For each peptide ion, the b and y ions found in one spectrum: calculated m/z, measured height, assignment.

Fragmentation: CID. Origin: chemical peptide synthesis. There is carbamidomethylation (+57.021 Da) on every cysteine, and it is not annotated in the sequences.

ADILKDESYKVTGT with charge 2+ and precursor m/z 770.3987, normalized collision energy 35
278.135 4 y3
300.155 34 b3
377.203 5 y4
378.200 1 y7^2
413.239 22 b4
505.298 24 y5
541.334 6 b5
564.283 18 y10^2
582.301 6 b10^2
620.825 23 y11^2
631.835 59 b11^2
656.361 25 b6
668.361 43 y6
677.367 100 y12^2
682.359 68 b12^2
710.870 61 b13^2
734.880 5 y13^2
755.393 24 y7
785.404 24 b7
872.436 14 b8
884.436 28 y8
999.463 80 y9
1035.499 58 b9
1127.558 43 y10
1163.594 42 b10
1240.642 9 y11
1262.663 38 b11
1363.710 3 b12

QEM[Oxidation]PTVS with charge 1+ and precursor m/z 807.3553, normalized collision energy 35
258.108 4 b2
403.219 17 y4
405.144 17 b3
550.254 8 y5
603.244 5 b5
702.313 100 b6

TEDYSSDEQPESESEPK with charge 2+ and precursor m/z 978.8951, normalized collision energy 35
346.124 3 b3
373.208 1 y3
460.240 5 y4
509.188 4 b4
589.283 4 y5
596.220 2 b5
676.315 9 y6
683.252 2 b6
724.805 1 y13^2
798.279 7 b7
805.357 2 y7
806.336 7 y14^2
863.850 9 y15^2
902.410 100 y8
927.321 10 b8
928.371 4 y16^2
1030.469 18 y9
1055.380 38 b9
1159.511 11 y10
1274.538 10 y11
1281.475 5 b11
1361.570 15 y12
1368.507 2 b12
1448.602 16 y13
1497.550 5 b13
1584.582 2 b14
1611.666 2 y14
1713.625 12 b15
1726.693 1 y15

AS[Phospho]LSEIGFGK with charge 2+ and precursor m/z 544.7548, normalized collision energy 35
204.134 21 y2
239.043 8 b2
261.158 2 y5^2
351.203 14 y3
352.127 9 b3
408.224 100 y4
425.737 10 y8^2
439.159 4 b4
509.236 18 y9^2
521.308 61 y5
568.201 11 b5
650.351 23 y6
681.286 4 b6
737.383 67 y7
738.307 25 b7
850.467 26 y8
885.375 10 b8
942.397 5 b9
1017.465 2 y9

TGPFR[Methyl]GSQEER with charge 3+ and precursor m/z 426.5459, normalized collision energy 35
159.076 9 b2
304.162 4 y2
438.220 2 y7^2
487.738 2 b9^2
511.754 5 y8^2
560.281 100 y9^2
588.791 25 y10^2

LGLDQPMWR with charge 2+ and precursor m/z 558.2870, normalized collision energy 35
171.113 2 b2
175.119 6 y1
284.197 5 b3
359.179 2 y5^2
361.198 9 y2
399.224 21 b4
416.692 6 y6^2
473.234 16 y7^2
492.239 9 y3
501.745 8 y8^2
527.282 26 b5
589.292 100 y4
624.335 1 b6
717.350 36 y5
755.376 4 b7
832.377 32 y6
941.455 5 b8
945.461 6 y7
1002.483 9 y8

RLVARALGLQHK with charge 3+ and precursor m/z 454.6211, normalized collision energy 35
147.113 6 y1
284.172 3 y2
298.703 6 b5^2
383.732 6 y7^2
412.230 39 y3
440.298 3 b4
461.783 3 y8^2
475.817 9 b9^2
539.846 67 b10^2
596.399 3 b5
603.378 12 y11^2
608.375 100 b11^2

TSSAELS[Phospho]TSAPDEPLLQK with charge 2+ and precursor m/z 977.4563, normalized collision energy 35
388.255 3 y3
476.199 1 b5
589.283 4 b6
598.392 23 y5
599.819 9 y11^2
727.435 10 y6
739.861 3 y13^2
756.281 4 b7
804.382 3 y14^2
839.900 1 y15^2
842.462 2 y7
883.416 5 y16^2
926.932 1 y17^2
939.515 100 y8
944.361 4 b9
1010.552 19 y9
1015.398 4 b10
1097.584 17 y10
1198.631 5 y11
1227.478 3 b12
1356.520 5 b13
1365.630 9 y12
1478.714 5 y13
1679.741 1 b16
1807.800 1 b17